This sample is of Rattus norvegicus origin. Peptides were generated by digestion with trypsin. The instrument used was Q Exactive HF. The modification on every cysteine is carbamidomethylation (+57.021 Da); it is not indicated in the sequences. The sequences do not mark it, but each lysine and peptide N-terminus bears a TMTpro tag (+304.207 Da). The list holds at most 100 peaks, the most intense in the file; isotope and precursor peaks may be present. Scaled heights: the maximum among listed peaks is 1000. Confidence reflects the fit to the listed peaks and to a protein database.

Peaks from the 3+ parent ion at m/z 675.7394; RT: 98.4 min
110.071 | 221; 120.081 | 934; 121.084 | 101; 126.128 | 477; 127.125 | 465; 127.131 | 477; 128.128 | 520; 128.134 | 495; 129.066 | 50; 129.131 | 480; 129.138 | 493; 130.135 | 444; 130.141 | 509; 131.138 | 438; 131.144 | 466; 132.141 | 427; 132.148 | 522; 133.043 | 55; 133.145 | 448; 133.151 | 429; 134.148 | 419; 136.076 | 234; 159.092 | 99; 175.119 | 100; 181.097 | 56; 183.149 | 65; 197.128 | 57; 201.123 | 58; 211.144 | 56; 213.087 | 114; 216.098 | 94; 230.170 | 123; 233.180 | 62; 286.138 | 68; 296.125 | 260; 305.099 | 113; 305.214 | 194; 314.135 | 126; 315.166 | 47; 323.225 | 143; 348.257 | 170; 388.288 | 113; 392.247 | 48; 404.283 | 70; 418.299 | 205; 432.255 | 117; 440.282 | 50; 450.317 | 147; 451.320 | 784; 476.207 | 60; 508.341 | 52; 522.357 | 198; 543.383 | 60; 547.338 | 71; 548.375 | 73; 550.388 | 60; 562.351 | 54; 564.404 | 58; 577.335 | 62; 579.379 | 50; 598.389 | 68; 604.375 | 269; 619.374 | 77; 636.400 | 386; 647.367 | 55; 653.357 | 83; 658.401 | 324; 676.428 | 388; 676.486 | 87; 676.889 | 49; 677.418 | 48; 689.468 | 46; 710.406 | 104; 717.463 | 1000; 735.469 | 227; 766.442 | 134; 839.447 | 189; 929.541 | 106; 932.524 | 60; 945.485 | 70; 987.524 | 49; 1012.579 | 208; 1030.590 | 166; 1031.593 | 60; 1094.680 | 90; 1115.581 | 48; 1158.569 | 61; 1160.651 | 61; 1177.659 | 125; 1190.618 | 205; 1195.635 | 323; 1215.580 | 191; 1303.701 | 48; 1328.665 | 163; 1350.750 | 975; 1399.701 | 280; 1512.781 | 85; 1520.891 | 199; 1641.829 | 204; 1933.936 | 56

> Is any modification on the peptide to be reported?
None to report.

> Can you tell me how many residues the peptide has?
12 residues in total.

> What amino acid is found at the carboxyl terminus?
K, lysine.

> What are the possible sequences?
LWLPDTFIVNAK (confidence 99%)

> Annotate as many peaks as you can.
451.320 y1, 522.357 y2, 636.400 y3, 735.469 y4, 418.299 b1, 604.375 b2, 717.463 b3, 929.541 b5, 1030.590 b6, 1177.659 b7, 619.374 y3-NH3, 1012.579 b6-H2O, 689.468 a3, 296.125 internal PDT-H2O, 314.135 internal PDT, 120.081 immonium F, 159.092 immonium W, 305.214 cleaved tag, 126.128 reporter ion, 127.125 reporter ion, 127.131 reporter ion, 128.128 reporter ion, 128.134 reporter ion, 129.131 reporter ion, 129.138 reporter ion, 130.135 reporter ion, 130.141 reporter ion, 131.138 reporter ion, 131.144 reporter ion, 132.141 reporter ion, 132.148 reporter ion, 133.145 reporter ion, 133.151 reporter ion, 134.148 reporter ion, 121.084 immonium F isotope, 1031.593 b6 isotope

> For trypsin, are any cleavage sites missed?
None present.

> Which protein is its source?
Gamma-aminobutyric acid receptor subunit delta (Gabrd, P18506), residues 119 to 130.

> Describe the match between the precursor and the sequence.
The theoretical value, m/z 675.7391, yields a relative error of +0.4 ppm.

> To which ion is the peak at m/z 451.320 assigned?
Peak m/z 451.320 -> y1: the last residue (K), charge 1+.